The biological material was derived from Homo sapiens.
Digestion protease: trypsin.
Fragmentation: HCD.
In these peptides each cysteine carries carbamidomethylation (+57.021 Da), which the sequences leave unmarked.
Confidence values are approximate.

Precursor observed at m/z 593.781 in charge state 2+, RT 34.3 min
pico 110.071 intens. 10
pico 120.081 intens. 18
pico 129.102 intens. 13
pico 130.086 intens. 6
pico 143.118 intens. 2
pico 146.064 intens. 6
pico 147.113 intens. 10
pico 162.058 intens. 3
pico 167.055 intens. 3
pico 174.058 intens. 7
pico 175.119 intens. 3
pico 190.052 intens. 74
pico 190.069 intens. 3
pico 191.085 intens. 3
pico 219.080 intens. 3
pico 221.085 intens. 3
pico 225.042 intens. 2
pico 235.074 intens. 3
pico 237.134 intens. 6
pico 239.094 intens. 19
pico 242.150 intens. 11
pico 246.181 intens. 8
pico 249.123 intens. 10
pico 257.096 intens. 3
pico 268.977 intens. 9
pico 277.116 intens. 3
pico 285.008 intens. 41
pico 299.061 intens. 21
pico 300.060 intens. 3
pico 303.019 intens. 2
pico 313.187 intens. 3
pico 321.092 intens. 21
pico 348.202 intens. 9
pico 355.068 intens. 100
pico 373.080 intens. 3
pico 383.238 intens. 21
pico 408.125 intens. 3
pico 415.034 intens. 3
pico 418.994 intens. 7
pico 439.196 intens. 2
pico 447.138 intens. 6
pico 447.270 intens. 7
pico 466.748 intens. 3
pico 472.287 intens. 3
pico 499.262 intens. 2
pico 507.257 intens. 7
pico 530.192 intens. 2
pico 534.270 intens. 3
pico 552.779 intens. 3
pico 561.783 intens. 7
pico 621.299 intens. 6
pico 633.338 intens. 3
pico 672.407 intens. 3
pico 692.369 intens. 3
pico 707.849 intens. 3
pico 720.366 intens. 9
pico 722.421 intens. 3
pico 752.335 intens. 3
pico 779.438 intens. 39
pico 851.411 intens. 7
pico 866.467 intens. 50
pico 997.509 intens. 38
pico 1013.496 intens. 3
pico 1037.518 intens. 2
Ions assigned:
190.052  b(1)
866.467  y(8)
779.438  y(7)
997.509  y(9)
321.092  b(2)
383.238  y(3)
129.102  y(1)-H2O
110.071  H immonium
147.113  y(1)
348.202  internal-PLH
246.181  y(2)
561.783  precursor-CH4SO²⁺
447.270  internal-PLHV
130.086  y(1)-NH3
237.134  internal-HV
447.138  b(4)-H2O
257.096  b(2)-CH4SO
162.058  a(1)
408.125  b(3)
219.080  internal-MS
722.421  y(6)
191.085  internal-MS-CO
530.192  b(5)-CH4SO
499.262  y(9)²⁺
Proposed peptide: [Acetyl]-M[Oxidation]MSGEPLHVK, 80% / [Acetyl]-MM[Oxidation]SGEPLHVK, 15%
These differ only in where the modification sits.